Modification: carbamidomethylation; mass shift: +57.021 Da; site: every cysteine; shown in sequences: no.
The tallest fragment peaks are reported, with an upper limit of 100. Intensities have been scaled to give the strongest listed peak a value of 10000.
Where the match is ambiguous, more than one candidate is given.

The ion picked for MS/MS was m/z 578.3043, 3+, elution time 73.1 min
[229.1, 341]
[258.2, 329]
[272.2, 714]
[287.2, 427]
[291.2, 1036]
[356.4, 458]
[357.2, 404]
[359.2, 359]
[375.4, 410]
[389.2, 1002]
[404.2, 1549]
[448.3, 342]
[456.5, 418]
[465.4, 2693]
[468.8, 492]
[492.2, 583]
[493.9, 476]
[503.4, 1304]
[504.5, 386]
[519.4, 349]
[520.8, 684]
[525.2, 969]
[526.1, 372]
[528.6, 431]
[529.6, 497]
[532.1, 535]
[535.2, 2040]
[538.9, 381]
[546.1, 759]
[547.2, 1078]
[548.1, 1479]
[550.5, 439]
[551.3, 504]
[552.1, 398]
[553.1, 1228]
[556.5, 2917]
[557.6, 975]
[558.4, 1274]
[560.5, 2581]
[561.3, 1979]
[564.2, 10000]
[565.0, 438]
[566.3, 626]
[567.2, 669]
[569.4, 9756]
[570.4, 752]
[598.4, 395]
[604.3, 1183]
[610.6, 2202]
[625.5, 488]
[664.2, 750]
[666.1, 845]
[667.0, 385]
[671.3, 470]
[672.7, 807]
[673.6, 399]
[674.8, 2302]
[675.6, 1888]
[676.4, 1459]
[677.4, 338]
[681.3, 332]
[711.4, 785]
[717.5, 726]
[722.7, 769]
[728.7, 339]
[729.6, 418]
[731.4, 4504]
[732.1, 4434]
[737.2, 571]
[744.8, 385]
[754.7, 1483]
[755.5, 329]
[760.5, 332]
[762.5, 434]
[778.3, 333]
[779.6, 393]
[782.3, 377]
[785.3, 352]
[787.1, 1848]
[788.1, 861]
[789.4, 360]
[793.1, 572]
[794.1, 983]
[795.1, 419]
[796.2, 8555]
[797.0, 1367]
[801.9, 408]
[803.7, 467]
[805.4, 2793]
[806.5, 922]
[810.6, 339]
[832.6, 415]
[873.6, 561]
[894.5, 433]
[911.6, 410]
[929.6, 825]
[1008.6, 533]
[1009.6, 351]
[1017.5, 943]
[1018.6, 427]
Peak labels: y_3 +SGK (291.2); y_6 +AHV (598.4); y_7 +L (711.4); y_8 +V (810.6); y_9 +T (911.6); y_11++ +GH (553.1); y_12++ +N (610.6); y_13++ +E (674.8); y_14++ +L (731.4); y_15++ +E (796.2); b_2 +(carb)-VE (272.2); b_12++ (672.7); b_15++ +VSG (794.1); y_15-H2O++ (787.1); b_7-NH3 (805.4); y_10++ or y_15-H2O+++ (525.2); b_7-NH3 isotope (806.5)
Best candidate: (carb)-VELENGHTVLAHVSGK (fair, 80%)
Observed mass: 1731.891 Da

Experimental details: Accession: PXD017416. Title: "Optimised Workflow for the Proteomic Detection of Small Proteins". Organism: Bacillus subtilis subsp. subtilis str. 168. Experimental condition: strain: 168 trp+; material: cells; extract: Lys-C digest; method: LTQ Orbitrap Elite, CID. Frag. method: CID. Low-resolution MS/MS; allow 0.5 m/z on fragment masses.